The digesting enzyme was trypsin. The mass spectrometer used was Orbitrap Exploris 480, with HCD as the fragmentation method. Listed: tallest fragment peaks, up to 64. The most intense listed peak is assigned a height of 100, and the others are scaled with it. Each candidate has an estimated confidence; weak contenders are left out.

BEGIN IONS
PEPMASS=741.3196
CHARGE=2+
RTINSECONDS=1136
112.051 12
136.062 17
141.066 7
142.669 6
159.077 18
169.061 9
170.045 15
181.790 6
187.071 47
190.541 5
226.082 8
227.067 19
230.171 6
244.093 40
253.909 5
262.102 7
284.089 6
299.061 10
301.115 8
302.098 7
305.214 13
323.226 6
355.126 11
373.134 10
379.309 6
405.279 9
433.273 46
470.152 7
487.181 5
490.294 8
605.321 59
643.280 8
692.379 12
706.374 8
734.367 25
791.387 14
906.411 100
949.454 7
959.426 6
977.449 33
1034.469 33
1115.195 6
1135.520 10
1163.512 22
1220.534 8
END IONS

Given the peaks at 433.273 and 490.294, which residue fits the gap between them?
The gap is 57.021, which matches glycine (G), residue mass 57.021.

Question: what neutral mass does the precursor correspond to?
With 1.00728 as the proton mass, (m/z − 1.00728) × 2 = 1480.625 Da.

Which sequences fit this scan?
[TMTpro]-QGDEGDAGEGEN - confident

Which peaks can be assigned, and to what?
y2 +EN: 262.10
b1 +[TMTpro]-Q: 433.27
b2 +G: 490.29
b3 +D: 605.32
b4 +E: 734.37
b5 +G: 791.39
b6 +D: 906.41
b7 +A: 977.45
b8 +G: 1034.47
b9 +E: 1163.51
b10 +G: 1220.53
y2-H2O: 244.09
y3-H2O: 301.12
y3-NH3: 302.10
y5-H2O: 487.18
a1: 405.28
a7: 949.45
a9: 1135.52
int(EG-CO): 159.08
int(EG-H2O): 169.06
int(EG): 187.07
int(EGDA): 373.13
intact tag: 305.21

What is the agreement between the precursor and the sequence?
The calculated value is m/z 741.3192, and the resulting error is +0.5 ppm.

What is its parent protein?
14-3-3 protein beta/alpha (YWHAB, P31946), residues 235 to 246.